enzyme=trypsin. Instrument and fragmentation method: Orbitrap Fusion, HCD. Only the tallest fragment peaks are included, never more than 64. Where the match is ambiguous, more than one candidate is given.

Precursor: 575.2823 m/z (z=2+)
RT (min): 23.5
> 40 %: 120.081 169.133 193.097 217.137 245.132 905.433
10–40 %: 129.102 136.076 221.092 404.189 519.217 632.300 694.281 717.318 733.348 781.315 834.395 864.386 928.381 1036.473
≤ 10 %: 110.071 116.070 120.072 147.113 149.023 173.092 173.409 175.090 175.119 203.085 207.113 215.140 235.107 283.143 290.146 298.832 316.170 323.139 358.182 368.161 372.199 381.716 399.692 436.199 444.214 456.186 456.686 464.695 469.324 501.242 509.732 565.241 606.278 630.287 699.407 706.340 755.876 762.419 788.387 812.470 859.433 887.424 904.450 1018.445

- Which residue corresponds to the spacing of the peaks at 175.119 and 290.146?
  The two peaks differ by 115.027; this matches serine (S) with formylation, residue mass 115.027.

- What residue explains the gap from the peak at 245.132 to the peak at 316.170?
  For a gap of 71.038, the match is alanine (A), with residue mass 71.037.

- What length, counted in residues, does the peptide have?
  Peptide length = 10 residues.

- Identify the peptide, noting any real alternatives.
  1) IMATTIDNS[Formyl]R (90%)

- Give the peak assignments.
  173.092  AT internal
175.090  MA-CO internal
175.119  y1
203.085  MA internal
215.140  TI internal
217.137  a2
245.132  b2
290.146  y2
316.170  b3
404.189  y3
444.214  y8-H2O(2+)
509.732  y9-H2O(2+)
519.217  y4
632.300  y5
733.348  y6
834.395  y7
887.424  y8-H2O
905.433  y8
1036.473  y9